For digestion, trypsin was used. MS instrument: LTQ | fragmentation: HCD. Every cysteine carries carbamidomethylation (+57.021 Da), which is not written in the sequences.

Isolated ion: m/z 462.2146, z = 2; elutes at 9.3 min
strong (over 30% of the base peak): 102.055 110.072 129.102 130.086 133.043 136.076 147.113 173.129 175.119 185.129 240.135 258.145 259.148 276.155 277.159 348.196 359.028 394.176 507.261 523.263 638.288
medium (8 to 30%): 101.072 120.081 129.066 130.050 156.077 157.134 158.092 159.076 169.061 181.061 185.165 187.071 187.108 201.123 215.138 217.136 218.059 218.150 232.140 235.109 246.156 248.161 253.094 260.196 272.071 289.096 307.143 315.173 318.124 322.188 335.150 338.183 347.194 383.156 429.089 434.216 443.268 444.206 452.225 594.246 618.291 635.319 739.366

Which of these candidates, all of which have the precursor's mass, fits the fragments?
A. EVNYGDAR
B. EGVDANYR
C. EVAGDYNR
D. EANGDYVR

Pick B, EGVDANYR.

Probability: 99%
Assigned peaks: 102.06 is a1, 136.08 is Y immonium, 158.09 is y1-17, 159.08 is a2, 169.06 is b2-18, 175.12 is y1, 187.07 is b2, 258.15 is a3, 338.18 is y2, 383.16 is b4-18, 434.22 is y3-18, 452.23 is y3, 523.26 is y4, 638.29 is y5